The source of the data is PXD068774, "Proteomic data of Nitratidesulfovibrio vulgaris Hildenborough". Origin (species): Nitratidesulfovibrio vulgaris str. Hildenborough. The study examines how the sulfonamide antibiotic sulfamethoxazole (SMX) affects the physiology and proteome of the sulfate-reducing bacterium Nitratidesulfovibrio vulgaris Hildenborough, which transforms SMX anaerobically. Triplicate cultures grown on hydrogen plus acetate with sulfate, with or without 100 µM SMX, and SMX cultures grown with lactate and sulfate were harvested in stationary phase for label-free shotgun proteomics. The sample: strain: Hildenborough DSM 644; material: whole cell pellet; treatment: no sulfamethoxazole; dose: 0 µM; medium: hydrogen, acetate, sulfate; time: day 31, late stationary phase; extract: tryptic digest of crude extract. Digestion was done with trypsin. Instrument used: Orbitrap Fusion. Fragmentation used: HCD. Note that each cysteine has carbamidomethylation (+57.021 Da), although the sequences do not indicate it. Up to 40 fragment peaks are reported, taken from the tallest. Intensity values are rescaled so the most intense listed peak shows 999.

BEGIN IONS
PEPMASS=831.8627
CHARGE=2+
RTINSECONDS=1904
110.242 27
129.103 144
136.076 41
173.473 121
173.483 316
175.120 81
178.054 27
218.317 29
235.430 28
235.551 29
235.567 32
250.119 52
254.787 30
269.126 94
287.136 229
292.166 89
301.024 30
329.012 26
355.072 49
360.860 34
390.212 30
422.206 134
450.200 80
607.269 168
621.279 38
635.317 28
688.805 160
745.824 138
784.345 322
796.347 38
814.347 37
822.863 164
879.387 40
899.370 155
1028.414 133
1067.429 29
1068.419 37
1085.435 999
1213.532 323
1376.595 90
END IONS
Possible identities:
- ATNYKGEDYCATNR: 99%
PTMs: only the fixed ones
Calculated mass: 1661.7104 Da
Bond coverage: 11 of 13
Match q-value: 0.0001
Protein: Adenylyl-sulphate reductase, alpha subunit (aprA, Q72DT2)
Position in protein: 301-314
Residues whose order the peaks leave open: C10-A11, T12-N13
Assignments: 175.120: y1, 390.212: y3, 621.279: y5, 784.345: y6, 899.370: y7, 1028.414: y8, 1085.435: y9, 1213.532: y10, 607.269: y10^2, 1376.595: y11, 688.805: y11^2, 745.824: y12^2, 796.347: y13^2, 287.136: b3, 450.200: b4, 635.317: b6, 879.387: b8, 1067.429: y9-H2O, 1068.419: y9-NH3, 269.126: b3-H2O, 422.206: a4, 822.863: prec-H2O^2, 292.166: int(YK), 136.076: imm(Y)